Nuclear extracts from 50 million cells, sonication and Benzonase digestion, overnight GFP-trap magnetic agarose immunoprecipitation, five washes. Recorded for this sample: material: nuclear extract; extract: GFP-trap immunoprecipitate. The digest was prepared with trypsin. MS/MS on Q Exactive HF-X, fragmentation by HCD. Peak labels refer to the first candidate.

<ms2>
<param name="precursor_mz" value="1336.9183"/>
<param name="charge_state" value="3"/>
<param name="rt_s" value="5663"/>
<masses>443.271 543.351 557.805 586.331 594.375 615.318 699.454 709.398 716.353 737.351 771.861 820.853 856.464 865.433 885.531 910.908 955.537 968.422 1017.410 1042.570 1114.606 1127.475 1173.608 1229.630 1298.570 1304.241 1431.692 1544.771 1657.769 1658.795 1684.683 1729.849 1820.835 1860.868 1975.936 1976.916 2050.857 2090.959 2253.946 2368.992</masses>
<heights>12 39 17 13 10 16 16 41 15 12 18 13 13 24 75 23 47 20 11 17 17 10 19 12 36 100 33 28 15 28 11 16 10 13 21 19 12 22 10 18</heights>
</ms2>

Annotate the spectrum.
{"y_5": 543.35, "y_6": 699.45, "y_7": 885.53, "y_7^2": 443.27, "y_9": 1114.61, "y_9^2": 557.81, "y_10": 1229.63, "y_10^2": 615.32, "y_12^2": 737.35, "y_13^2": 820.85, "y_16^2": 1017.41, "b_5": 594.38, "b_6": 709.40, "b_7": 856.46, "b_8": 955.54, "b_9": 1042.57, "b_10": 1173.61, "b_12": 1431.69, "b_12^2": 716.35, "b_13": 1544.77, "b_15": 1729.85, "b_15^2": 865.43, "b_17": 1975.94, "b_18": 2090.96, "y_13-H3PO4^2": 771.86, "y_15-H3PO4^2": 910.91, "y_16-H3PO4^2": 968.42, "y_17-H3PO4": 2050.86, "precursor-H3PO4^3": 1304.24}

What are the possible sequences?
#1 NRPLLDFVSMEELNAMDDYDS[Phospho]EDDNDWRPTVVK [confident, 99%]

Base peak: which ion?
m/z 1304.241 is precursor-H3PO4^3: the whole peptide after loss of phosphoric acid.

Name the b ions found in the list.
b5, b6, b7, b8, b9, b10, b12, b13, b15, b17 and b18.

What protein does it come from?
PHD finger protein 14 (Phf14, Q9D4H9), residues 181 to 213.